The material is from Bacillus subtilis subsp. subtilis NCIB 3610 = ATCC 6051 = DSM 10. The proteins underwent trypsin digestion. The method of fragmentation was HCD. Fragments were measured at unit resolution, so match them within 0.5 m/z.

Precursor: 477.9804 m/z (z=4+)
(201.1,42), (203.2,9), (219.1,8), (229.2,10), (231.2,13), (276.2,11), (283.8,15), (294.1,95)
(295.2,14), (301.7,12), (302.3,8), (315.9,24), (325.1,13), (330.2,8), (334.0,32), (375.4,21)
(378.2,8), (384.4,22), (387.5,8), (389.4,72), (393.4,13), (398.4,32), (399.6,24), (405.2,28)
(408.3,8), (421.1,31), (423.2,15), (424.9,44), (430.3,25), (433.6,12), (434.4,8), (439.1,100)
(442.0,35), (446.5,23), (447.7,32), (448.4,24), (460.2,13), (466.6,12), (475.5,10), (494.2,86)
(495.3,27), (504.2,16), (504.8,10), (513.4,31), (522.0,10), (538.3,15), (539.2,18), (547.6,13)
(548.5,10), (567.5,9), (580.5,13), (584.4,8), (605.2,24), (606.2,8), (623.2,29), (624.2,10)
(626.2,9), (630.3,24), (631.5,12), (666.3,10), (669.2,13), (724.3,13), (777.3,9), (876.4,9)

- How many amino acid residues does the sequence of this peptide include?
  The peptide is 16 residues long.

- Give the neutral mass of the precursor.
  Computed: 1907.892 Da. Method: (m/z − 1.00728) × 4.

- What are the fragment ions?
  * 201.1 = a2
* 229.2 = b2
* 276.2 = y2-H2O
* 294.1 = y2
* 398.4 = b7^2
* 405.2 = y3-H2O
* 423.2 = y3
* 447.7 = b8^2
* 494.2 = y4
* 495.3 = y4 13C
* 513.4 = b9^2
* 584.4 = b10-H2O^2
* 623.2 = y5
* 624.2 = y5 13C
* 630.3 = b6-H2O
* 724.3 = y6

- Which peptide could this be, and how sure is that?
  {"EVKPGHFVMC(cam)TEAEFK": 0.99}

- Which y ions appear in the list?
  y2, y3, y4, y5 and y6.

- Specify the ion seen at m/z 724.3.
  The signal at m/z 724.3 is annotated y6: the last 6 residues (TEAEFK), charge 1+.